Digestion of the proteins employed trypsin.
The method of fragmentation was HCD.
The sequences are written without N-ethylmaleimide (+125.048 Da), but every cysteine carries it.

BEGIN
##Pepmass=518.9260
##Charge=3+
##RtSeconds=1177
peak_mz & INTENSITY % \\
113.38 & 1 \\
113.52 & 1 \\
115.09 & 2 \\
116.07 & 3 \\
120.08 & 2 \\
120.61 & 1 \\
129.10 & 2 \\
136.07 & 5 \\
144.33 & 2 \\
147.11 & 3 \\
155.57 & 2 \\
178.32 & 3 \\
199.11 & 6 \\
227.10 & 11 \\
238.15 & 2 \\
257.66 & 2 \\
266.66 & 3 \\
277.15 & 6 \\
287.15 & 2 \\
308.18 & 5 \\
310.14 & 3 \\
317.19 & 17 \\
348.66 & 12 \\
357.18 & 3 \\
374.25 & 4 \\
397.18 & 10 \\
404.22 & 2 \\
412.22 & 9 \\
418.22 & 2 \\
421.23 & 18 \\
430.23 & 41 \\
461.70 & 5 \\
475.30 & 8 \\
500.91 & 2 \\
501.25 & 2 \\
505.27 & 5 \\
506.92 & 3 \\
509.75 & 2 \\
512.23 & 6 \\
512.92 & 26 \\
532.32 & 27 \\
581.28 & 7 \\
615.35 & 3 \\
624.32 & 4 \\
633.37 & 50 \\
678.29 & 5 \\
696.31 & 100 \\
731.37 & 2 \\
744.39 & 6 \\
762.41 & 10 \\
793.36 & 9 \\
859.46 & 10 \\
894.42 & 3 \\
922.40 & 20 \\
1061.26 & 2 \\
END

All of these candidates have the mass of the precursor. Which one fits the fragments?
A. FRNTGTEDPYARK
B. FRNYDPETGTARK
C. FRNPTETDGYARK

B, that is, FRNYDPETGTARK. Matching the b and y ions to the spectrum gives 3 for A, 20 for B and 3 for C.

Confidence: 0.99
Fragment ions: immonium F = 120.08, y1-H2O = 129.10, immonium Y = 136.07, y1 = 147.11, int PE-CO = 199.11, int PE = 227.10, y4++ = 238.15, y5-H2O++ = 257.66, y5++ = 266.66, b2-NH3 = 287.15, y6-H2O++ = 308.18, y6++ = 317.19, b5++ = 348.66, y3 = 374.25, b6++ = 397.18, b3 = 418.22, y8-H2O++ = 421.23, y8++ = 430.23, b7++ = 461.70, y4 = 475.30, b8++ = 512.23, prec-H2O+++ = 512.92, y5 = 532.32, b4 = 581.28, y6-H2O = 615.35, y6 = 633.37, b5-H2O = 678.29, b5 = 696.31, y7-H2O = 744.39, y7 = 762.41, b6 = 793.36, y8 = 859.46, b7 = 922.40